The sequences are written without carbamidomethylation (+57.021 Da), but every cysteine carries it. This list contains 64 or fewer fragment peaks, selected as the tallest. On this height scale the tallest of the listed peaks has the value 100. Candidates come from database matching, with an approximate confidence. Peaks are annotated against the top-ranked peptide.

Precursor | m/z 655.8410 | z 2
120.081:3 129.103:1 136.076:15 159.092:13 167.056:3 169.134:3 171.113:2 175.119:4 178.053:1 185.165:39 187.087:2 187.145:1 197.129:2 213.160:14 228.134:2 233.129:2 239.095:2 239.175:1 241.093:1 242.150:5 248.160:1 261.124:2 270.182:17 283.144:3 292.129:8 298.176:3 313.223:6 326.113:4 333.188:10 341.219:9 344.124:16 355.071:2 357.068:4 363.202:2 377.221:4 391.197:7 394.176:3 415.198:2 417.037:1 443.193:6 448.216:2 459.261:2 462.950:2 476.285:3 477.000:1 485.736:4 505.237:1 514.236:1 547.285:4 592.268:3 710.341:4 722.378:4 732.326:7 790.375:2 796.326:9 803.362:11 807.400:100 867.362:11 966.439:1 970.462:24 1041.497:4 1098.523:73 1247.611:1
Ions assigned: 175.119 = y1, 333.188 = y3, 448.216 = y4, 547.285 = y5, 710.341 = y6, 807.400 = y7, 970.462 = y8, 485.736 = y8++, 1041.497 = y9, 1098.523 = y10, 213.160 = b2, 270.182 = b3, 341.219 = b4, 790.375 = y7-NH3, 185.165 = a2, 313.223 = a4, 171.113 = internal IG, 233.129 = internal YP-CO, 242.150 = internal IGA, 261.124 = internal YP, 292.129 = internal GAY, 136.076 = imm. Y
Rank 1: VIGAYPYVDASR (confident, 99%)
Elemental formula: C60H91N15O18; Calculated mass: 1309.6667 Da; Error: +0.6 ppm; Bonds covered: 9 of 11; Observed mass: 1309.667 Da; Stretches of unproven order: V1-I2, A10-S11

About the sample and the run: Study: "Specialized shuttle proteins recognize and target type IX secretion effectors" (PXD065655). Source organism: Flavobacterium johnsoniae. The sample: strain: CJ1827 (streptomycin-resistant derivative of ATCC 17061); material: cell lysate; medium: Casitone Yeast Extract (CYE); extract: anti-GFP co-immunoprecipitation after DSSO cross-linking. Peptides were generated by digestion with trypsin. Which instrument? Q Exactive Plus. These are deconvoluted peaks, so an ion of higher charge, the precursor included, can appear at its 1+ m/z.